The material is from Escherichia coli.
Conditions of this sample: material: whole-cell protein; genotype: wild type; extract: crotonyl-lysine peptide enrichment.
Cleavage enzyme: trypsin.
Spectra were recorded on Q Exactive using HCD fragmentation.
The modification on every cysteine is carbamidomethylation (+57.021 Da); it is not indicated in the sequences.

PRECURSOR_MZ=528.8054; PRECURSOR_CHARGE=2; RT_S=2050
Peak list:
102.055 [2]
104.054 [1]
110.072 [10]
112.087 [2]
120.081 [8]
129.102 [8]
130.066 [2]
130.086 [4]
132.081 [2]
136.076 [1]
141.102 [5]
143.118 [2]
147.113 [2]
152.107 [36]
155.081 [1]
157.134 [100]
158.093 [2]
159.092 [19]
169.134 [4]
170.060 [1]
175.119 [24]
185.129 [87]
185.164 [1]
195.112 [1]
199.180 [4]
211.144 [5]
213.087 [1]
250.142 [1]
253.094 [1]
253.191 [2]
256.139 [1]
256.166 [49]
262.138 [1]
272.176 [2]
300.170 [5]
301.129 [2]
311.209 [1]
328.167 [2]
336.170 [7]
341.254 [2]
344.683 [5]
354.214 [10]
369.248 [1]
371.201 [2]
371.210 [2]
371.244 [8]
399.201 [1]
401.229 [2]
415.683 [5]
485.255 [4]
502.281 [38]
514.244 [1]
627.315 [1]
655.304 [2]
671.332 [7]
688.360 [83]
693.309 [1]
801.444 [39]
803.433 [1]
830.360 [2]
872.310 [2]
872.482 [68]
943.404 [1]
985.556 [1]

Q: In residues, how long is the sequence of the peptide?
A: It has 8 residues.

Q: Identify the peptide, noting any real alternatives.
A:
- ALALWMK[Crotonyl]R [very high]

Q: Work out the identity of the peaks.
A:
104.054 → immonium M
112.087 → immonium R-NH3
157.134 → a2
158.093 → y1-NH3
159.092 → immonium W
175.119 → y1
185.129 → b2
256.166 → b3
272.176 → internal LW-CO
300.170 → internal LW
328.167 → internal MK[Crotonyl]
336.170 → y4-NH3++
341.254 → a4
344.683 → y4++
354.214 → y2-NH3
369.248 → b4
371.210 → internal ALW
371.244 → y2
401.229 → y5++
485.255 → y3-NH3
502.281 → y3
514.244 → internal WMK[Crotonyl]
671.332 → y4-NH3
688.360 → y4
801.444 → y5
872.482 → y6

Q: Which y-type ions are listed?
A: y1, y2, y3, y4, y5 and y6.

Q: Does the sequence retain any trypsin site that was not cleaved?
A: Zero.

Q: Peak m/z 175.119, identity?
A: The m/z 175.119 peak is y1, meaning the last residue (R), charge 1+.